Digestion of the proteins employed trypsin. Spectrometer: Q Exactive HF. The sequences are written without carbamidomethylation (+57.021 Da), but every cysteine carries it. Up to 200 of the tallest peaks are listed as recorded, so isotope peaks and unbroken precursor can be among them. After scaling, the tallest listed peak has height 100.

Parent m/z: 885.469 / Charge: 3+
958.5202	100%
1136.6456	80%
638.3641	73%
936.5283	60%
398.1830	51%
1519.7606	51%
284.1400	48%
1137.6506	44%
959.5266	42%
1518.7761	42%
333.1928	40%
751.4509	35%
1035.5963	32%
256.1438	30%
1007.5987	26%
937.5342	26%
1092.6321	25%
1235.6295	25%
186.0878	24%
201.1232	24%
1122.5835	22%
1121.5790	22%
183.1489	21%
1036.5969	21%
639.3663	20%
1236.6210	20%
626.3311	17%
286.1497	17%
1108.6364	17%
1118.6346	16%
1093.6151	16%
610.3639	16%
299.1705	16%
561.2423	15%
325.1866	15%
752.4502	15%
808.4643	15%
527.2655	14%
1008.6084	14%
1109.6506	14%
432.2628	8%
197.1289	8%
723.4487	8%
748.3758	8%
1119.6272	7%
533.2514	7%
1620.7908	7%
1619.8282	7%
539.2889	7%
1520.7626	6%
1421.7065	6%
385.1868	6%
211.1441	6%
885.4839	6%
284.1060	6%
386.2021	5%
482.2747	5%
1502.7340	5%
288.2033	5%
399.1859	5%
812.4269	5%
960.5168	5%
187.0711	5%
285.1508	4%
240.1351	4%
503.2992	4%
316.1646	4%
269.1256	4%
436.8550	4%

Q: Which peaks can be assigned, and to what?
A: 183.15 = int(PL-CO), 186.09 = int(GQ), 197.13 = int(PV), 201.12 = int(VT), 211.14 = int(PL), 256.14 = int(PW-CO), 269.13 = b2-NH3, 284.14 = int(PW), 286.15 = b2, 299.17 = int(IGQ), 316.16 = y2-NH3, 325.19 = int(PLN), 333.19 = y2, 385.19 = int(TPW), 386.20 = int(GQVT), 398.18 = int(PWN), 399.19 = int(PWN) isotope, 432.26 = y3, 482.27 = b4, 503.30 = y4, 527.27 = int(PLNMA), 539.29 = b5, 626.33 = int(PLNMAV), 638.36 = b6, 639.37 = b6 isotope, 723.45 = a7, 748.38 = y6, 751.45 = b7, 752.45 = b7 isotope, 808.46 = b8, 936.53 = b9, 937.53 = b9 isotope, 958.52 = y8, 959.53 = y8 isotope, 1007.60 = a10, 1008.61 = a10 isotope, 1035.60 = b10, 1036.60 = b10 isotope, 1118.63 = b11-H2O, 1121.58 = y9, 1122.58 = y9 isotope, 1136.65 = b11, 1137.65 = b11 isotope, 1235.63 = y10, 1421.71 = y11, 1518.78 = y12, 1619.83 = y13

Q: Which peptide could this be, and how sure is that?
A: REPVGVIGQVTPWNYPLNMAVWK (99%)

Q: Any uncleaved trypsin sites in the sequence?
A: Cleavage did not occur after R1; the total is 1.

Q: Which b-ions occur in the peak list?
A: b2, b4, b5, b6, b7, b8, b9, b10 and b11.

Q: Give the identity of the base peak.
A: Ion y8 is the peak at m/z 958.5202: the last 8 residues (PLNMAVWK), charge 1+.

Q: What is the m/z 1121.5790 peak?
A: Ion y9 is the peak at m/z 1121.5790: the last 9 residues (YPLNMAVWK), charge 1+.